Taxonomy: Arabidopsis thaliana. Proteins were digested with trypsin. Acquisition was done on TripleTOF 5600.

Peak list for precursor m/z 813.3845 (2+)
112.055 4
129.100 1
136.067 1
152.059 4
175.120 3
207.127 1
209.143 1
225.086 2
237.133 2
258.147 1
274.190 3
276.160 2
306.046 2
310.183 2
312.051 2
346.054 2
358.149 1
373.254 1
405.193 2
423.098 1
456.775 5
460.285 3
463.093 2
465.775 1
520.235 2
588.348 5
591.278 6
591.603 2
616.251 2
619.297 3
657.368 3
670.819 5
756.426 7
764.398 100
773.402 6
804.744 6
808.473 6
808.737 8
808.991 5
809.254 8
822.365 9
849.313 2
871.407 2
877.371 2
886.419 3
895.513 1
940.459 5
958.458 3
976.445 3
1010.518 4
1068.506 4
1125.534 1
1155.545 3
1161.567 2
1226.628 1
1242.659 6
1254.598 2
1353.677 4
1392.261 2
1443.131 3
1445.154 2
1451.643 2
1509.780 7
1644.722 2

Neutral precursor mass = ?
That works out to 1624.754 Da: (m/z − 1.00728) × 2.

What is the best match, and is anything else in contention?
LGDSQDRVS(+79.97)QSVVR
Conf.: 0.98

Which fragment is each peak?
175.12 -> y1, 274.19 -> y2, 373.25 -> y3, 460.29 -> y4, 588.35 -> y5, 1010.52 -> y8, 1125.53 -> y9, 670.82 -> y11 2+, 616.25 -> b6, 1451.64 -> b13, 657.37 -> y6-H3PO4, 756.43 -> y7-H3PO4, 456.78 -> y8-H3PO4 2+, 1242.66 -> y11-H3PO4, 940.46 -> b9-H3PO4, 1068.51 -> b10-H3PO4, 1155.55 -> b11-H3PO4, 1254.60 -> b12-H3PO4, 1353.68 -> b13-H3PO4, 258.15 -> a3, 764.40 -> p-H3PO4 2+

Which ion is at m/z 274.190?
m/z 274.190 = y2; the last 2 residues (VR), charge 1+.

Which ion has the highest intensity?
What appears at m/z 764.398 is p-H3PO4 2+, namely the whole peptide after loss of phosphoric acid.

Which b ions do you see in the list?
b6 and b13.